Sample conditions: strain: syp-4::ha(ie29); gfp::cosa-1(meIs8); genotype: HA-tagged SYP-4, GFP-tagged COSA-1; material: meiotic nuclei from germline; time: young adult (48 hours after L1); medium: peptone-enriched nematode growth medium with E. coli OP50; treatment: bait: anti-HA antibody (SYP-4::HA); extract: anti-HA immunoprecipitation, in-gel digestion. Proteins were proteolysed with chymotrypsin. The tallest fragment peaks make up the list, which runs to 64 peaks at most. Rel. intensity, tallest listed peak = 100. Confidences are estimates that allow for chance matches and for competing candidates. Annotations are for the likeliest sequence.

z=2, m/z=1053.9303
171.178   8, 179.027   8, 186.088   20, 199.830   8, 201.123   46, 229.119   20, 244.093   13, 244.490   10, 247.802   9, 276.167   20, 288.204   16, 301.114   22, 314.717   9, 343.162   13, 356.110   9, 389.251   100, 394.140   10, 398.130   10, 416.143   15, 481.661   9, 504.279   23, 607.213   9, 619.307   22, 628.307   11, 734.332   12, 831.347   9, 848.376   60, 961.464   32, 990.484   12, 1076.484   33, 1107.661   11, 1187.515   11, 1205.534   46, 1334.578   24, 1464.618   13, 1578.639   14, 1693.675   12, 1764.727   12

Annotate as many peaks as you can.
186.088 = int GGA; 201.123 = a2; 229.119 = b2; 244.093 = int GAD; 276.167 = y2; 301.114 = int GGAD; 343.162 = b4; 389.251 = y3; 504.279 = y4; 619.307 = y5; 734.332 = y6; 831.347 = y7-NH3; 848.376 = y7; 961.464 = y8; 1076.484 = y9; 1187.515 = y10-H2O; 1205.534 = y10; 1334.578 = y11; 1578.639 = y13; 1693.675 = y14; 1764.727 = y15

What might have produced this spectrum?
  DLGGADDEEEDINDDDIRT	0.99

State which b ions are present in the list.
b2 and b4.

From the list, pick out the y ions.
y2, y3, y4, y5, y6, y7, y8, y9, y10, y11, y13, y14 and y15.

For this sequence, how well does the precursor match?
The calculated m/z is 1053.9327, so the error is -2.3 ppm.